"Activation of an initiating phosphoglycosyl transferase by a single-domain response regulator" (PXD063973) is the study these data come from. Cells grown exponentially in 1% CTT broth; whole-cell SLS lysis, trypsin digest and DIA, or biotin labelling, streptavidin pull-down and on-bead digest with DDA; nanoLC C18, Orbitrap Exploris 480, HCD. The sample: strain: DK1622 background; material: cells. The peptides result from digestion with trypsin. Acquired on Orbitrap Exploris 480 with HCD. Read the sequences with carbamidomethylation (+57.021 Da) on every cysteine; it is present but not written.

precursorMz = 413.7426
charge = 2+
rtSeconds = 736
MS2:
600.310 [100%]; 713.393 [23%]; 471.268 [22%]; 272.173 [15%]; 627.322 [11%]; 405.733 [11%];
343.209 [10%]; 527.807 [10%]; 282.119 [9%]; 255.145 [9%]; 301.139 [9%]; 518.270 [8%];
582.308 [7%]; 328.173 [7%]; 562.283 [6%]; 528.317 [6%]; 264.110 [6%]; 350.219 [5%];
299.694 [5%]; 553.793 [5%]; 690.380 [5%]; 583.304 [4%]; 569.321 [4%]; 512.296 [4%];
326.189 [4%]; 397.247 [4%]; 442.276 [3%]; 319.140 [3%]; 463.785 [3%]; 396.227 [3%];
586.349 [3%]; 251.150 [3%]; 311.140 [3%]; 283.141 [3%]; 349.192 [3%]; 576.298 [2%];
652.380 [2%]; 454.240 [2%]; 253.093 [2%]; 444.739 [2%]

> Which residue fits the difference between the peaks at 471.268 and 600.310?
gap=129.042; residue=glutamate (E); residue mass=129.043

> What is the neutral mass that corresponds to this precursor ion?
825.471 Da, from (m/z − 1.00728) × 2.

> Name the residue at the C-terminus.
R (arginine).

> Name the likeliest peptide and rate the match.
LIEQAPR, 99%

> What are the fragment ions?
y(2)-NH3 = 255.145, y(2) = 272.173, y(3) = 343.209, y(4)-NH3 = 454.240, y(4) = 471.268, y(5) = 600.310, y(6) = 713.393

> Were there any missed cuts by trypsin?
No missed sites.